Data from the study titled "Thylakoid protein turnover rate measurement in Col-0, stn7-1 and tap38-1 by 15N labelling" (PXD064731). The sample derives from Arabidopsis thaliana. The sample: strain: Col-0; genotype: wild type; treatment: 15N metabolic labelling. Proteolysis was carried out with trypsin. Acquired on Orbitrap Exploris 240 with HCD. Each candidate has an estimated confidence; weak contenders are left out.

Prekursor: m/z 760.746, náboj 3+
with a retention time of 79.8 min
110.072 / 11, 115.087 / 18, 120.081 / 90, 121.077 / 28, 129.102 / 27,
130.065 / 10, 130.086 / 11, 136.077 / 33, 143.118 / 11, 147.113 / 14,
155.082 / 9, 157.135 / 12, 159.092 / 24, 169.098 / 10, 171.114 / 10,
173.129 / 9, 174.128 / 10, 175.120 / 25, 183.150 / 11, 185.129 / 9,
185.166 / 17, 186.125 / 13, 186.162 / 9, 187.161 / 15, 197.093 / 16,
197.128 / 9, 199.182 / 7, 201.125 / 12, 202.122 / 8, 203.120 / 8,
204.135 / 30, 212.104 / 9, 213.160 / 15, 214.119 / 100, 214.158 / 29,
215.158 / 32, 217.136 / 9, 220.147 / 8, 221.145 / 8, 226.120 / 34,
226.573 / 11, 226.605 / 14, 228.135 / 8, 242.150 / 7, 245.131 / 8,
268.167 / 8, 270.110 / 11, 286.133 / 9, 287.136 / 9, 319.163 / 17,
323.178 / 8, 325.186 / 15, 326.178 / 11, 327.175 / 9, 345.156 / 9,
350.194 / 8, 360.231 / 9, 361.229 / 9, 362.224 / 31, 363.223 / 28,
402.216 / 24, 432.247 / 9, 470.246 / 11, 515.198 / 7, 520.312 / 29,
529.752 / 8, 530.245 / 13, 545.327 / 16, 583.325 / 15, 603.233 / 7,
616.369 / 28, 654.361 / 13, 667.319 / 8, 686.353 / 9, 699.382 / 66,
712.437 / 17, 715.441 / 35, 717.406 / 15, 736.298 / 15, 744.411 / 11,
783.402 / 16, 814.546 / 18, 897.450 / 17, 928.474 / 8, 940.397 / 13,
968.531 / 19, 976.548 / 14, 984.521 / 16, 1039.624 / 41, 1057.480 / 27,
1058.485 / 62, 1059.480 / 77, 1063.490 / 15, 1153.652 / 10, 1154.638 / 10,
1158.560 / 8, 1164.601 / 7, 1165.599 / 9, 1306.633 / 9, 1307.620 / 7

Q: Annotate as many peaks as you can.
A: b2 = 214.119, imm(F) = 120.081, y10 = 1039.624, y7 = 715.441, int PGA = 226.120, y2 = 204.135, y10++ = 520.312, y6 = 616.369, y1-H2O = 129.102, y19++ = 968.531, y3 = 319.163, y5 = 545.327, b2-NH3 = 197.093, int PPGAFI = 583.325, int PQV = 325.186, y1 = 147.113, a2 = 186.125, y1-NH3 = 130.086, y11 = 1153.652, y4 = 432.247, b3 = 345.156, b7 = 667.319

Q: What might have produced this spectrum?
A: VNMPPGAFIAENPQVVALLDGK (99%)

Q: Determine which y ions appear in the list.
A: y1, y2, y3, y4, y5, y6, y7, y10, y11 and y19.

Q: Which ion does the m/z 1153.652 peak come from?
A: The peak at m/z 1153.652 is assigned to y11, which represents the last 11 residues (NPQVVALLDGK), charge 1+.